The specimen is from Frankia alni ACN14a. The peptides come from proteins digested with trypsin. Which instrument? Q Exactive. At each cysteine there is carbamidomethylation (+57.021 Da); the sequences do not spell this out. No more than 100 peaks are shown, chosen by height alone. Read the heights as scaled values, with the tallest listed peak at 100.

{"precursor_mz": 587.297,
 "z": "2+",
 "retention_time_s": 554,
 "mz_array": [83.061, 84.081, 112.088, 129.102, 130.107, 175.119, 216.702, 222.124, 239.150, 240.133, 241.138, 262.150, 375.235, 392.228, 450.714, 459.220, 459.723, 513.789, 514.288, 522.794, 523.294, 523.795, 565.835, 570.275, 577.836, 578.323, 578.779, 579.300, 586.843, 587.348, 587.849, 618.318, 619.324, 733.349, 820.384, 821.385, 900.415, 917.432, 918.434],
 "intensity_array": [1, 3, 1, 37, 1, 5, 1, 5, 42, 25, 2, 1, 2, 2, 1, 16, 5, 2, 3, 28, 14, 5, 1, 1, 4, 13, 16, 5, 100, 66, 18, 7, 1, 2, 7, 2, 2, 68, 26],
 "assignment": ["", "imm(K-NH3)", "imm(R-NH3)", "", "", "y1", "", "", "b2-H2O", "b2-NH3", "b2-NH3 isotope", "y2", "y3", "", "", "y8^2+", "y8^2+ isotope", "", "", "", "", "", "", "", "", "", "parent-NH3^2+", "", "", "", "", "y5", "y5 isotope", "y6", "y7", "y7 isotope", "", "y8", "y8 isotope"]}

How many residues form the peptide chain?
10 residues in total.

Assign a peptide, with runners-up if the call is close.
QKPSDNELSR, 0.99

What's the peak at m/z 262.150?
The peak at m/z 262.150 is assigned to y2, which represents the last 2 residues (SR), charge 1+.